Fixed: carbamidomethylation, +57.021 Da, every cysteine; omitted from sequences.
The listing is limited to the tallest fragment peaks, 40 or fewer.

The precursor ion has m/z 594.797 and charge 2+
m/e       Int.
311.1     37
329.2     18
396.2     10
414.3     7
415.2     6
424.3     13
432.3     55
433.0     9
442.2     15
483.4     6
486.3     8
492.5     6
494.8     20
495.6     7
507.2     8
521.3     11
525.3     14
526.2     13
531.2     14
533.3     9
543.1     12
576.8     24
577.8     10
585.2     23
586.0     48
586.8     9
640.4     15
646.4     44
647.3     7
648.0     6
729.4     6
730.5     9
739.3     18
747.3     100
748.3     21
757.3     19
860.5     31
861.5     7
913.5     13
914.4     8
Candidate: EAQITDVRQE (near certain)
Elemental formula: C48H81N15O20
Theoretical neutral mass: 1187.5782 Da
Intensity explained: 76%
From protein: Keratin, type I cytoskeletal 9 (KRT9, P35527)
Location: 420-429
Organism: Homo sapiens
Precursor neutral mass: 1187.579 Da
Order not fixed by the main ion series: E1-A2, Q9-E10
Assigned peaks:
| m/z | ion |
|---|---|
| 432.3 | y3 |
| 531.2 | y4 |
| 646.4 | y5 |
| 747.3 | y6 |
| 860.5 | y7 |
| 494.8 | y8^2 |
| 329.2 | b3 |
| 442.2 | b4 |
| 543.1 | b5 |
| 757.3 | b7 |
| 913.5 | b8 |
| 311.1 | b3-18 |
| 424.3 | b4-18 |
| 525.3 | b5-18 |
| 640.4 | b6-18 |
| 739.3 | b7-18 |
| 521.3 | b9^2 or y9-18^2 |
| 586.0 | parent-18^2 |
| 647.3 | y5 iso1 |
| 748.3 | y6 iso1 |
| 861.5 | y7 iso1 |
| 914.4 | b8 iso1 |

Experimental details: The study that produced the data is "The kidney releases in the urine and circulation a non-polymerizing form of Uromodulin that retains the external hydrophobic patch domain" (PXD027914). The sample comes from Homo sapiens. Experimental condition: method: Orbitrap Fusion Lumos, chymotrypsin digest, CID. Cleaved with chymotrypsin. Note that fragmentation was by CID. Fragment masses are of low resolution, good to about 0.5 m/z.